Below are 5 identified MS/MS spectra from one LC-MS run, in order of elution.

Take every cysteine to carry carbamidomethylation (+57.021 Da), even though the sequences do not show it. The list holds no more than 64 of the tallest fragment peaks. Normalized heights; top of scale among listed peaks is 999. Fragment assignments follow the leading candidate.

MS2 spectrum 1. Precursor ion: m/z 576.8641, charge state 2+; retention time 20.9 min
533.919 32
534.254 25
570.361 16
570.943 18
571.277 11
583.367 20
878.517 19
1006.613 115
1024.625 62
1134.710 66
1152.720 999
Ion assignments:
570.36 → y_5
583.37 → b_5
878.52 → b_8 +PPT
1006.61 → b_9 +K
1152.72 → prec
Best hit: RLQGKPPTKK
How sure: strong, 90%
Other contenders: -
Share of listed intensity explained: 85%
Cleavages seen: 3 of 9
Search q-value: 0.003
Neutral mass: 1151.714 Da

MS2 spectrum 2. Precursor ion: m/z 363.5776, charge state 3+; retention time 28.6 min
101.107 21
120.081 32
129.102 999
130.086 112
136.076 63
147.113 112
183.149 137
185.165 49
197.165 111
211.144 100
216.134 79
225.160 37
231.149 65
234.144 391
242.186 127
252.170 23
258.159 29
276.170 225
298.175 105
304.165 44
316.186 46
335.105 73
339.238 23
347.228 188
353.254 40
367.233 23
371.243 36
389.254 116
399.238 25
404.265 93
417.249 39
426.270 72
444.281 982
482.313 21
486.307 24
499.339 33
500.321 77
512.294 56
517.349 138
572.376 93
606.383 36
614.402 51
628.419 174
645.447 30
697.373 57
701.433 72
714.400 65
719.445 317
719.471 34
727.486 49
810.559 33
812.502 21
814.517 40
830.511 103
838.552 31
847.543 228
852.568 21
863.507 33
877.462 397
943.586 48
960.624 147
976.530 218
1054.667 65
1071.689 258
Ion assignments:
147.11 → y_1 +K
234.14 → y_2 +S
347.23 → y_3 +L
444.28 → y_4 +P
572.38 → y_5 +K
719.45 → y_6 +F
847.54 → y_7 +K
960.62 → y_8 +L
242.19 → b_2 +KL
517.35 → b_4 +KF
645.45 → b_5 +K
129.10 → y_1-H2O
130.09 → y_1-NH3
216.13 → y_2-H2O
426.27 → y_4-H2O
701.43 → y_6-H2O
830.51 → y_7-NH3
225.16 → b_2-NH3
353.25 → b_3-NH3
499.34 → b_4-H2O
500.32 → b_4-NH3
628.42 → b_5-NH3
838.55 → b_7-NH3
101.11 → a_1
183.15 → int. PL-CO
211.14 → int. PL
276.17 → int. KF
298.18 → int. PLS
339.24 → int. KPL
389.25 → int. LKF
404.27 → int. KFK
486.31 → int. FKPL
120.08 → imm F
Best hit: KLKFKPLSK
How sure: very strong, 99%
Other contenders: -
Share of listed intensity explained: 72%
Cleavages seen: 8 of 8
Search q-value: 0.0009
Source protein: EH domain-binding protein 1 (EHBP1, Q8NDI1)
Location: 135-143
Neutral mass: 1087.711 Da

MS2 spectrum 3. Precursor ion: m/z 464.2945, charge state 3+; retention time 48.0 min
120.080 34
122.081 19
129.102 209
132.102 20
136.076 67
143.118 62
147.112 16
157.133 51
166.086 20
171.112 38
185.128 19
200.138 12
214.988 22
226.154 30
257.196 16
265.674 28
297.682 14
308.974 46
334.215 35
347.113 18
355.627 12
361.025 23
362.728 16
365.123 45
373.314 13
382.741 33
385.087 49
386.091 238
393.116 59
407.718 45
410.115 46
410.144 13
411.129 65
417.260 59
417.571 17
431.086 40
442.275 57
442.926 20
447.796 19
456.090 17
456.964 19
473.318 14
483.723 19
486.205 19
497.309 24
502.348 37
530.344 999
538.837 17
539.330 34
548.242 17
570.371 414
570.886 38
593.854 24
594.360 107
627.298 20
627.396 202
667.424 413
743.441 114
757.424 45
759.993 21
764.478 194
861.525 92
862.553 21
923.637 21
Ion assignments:
147.11 → y_1 +K
473.32 → y_4 +GIR
570.37 → y_5 +P
667.42 → y_6 +P
334.22 → y_6^2
764.48 → y_7 +P
382.74 → y_7^2
861.53 → y_8 +P
417.26 → b_3 +RIF
530.34 → b_4 +L
265.67 → b_4^2
627.40 → b_5 +P
362.73 → b_6^2 +P
129.10 → y_1-H2O
200.14 → y_3-NH3^2
502.35 → a_4
143.12 → int. GI-CO
171.11 → int. GI
120.08 → imm F
Best hit: RIFLPPPPGIRK
How sure: very strong, 99%
Other contenders: -
Share of listed intensity explained: 63%
Cleavages seen: 7 of 11
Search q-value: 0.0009
Source protein: Probable ATP-dependent RNA helicase DHX40 (DHX40, Q8IX18)
Location: 329-340
Neutral mass: 1389.862 Da

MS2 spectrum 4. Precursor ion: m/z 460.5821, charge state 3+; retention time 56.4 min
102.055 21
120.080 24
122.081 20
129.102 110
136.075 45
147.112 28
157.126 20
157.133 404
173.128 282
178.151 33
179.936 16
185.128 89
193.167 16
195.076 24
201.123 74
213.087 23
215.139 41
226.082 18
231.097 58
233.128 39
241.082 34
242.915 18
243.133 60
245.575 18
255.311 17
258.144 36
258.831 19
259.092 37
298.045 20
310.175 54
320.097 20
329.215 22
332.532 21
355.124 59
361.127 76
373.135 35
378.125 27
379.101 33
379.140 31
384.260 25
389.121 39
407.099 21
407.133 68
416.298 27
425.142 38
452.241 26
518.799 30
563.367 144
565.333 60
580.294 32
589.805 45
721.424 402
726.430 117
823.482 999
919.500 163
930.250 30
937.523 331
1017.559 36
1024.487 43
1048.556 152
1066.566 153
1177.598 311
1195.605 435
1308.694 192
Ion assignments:
147.11 → y_1 +K
416.30 → y_3 +RL
563.37 → y_4 +F
726.43 → y_5 +Y
823.48 → y_6 +P
937.52 → y_7 +N
1066.57 → y_8 +E
1195.61 → y_9 +E
1308.69 → y_10 +L
185.13 → b_2 +AL
129.10 → y_1-H2O
1048.56 → y_8-H2O
1177.60 → y_9-H2O
157.13 → a_2
215.14 → int. LE-CO
231.10 → int. EE-CO
241.08 → int. EE-H2O
243.13 → int. LE
259.09 → int. EE
355.12 → int. EEN-H2O
373.14 → int. EEN
102.06 → imm E
120.08 → imm F
136.08 → imm Y
Best hit: ALEENPYFRLK
How sure: very strong, 99%
Other contenders: -
Share of listed intensity explained: 66%
Cleavages seen: 9 of 10
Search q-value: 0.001
Source protein: Oxysterol-binding protein-related protein 8 (OSBPL8, Q9BZF1)
Location: 453-463
Neutral mass: 1378.724 Da

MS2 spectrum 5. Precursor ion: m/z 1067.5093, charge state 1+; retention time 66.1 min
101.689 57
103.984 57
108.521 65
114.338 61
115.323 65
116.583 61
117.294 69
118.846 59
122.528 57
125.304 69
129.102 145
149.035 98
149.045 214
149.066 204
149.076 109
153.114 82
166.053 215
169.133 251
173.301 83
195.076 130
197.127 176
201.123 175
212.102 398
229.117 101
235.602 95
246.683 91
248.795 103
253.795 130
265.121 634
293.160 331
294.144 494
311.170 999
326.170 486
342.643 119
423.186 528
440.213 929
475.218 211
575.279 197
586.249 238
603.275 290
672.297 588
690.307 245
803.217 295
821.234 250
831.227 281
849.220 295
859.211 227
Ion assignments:
166.05 → y_1 +M[+15.9949]
265.12 → y_2 +V
212.10 → b_2 +NP
311.17 → b_3 +V
440.21 → b_4 +E
603.28 → b_5 +Y
690.31 → b_6 +S
201.12 → y_2-CH4SO
423.19 → b_4-NH3
586.25 → b_5-NH3
672.30 → b_6-H2O
575.28 → a_5
169.13 → int. PV-CO
197.13 → int. PV
229.12 → int. VE
326.17 → int. PVE
Best hit: NPVEYSIVM[+15.9949]
How sure: very strong, 99%
Other contenders: -
Share of listed intensity explained: 58%
Cleavages seen: 7 of 8
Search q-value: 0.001
Source protein: Sphingomyelin phosphodiesterase 4 (SMPD4, Q9NXE4)
Location: 115-123
Neutral mass: 1066.502 Da

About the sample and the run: Sample organism: Homo sapiens. Detergent lysis, W6/32 anti-HLA class I immunoprecipitation, acid elution, reversed-phase prefractionation pooled into two fractions (odd/even), nano-UPLC-MS/MS on Orbitrap Fusion Lumos, unspecific cleavage, label-free. The workflow contained no protease digestion step. Acquisition instrument: Orbitrap Fusion Lumos.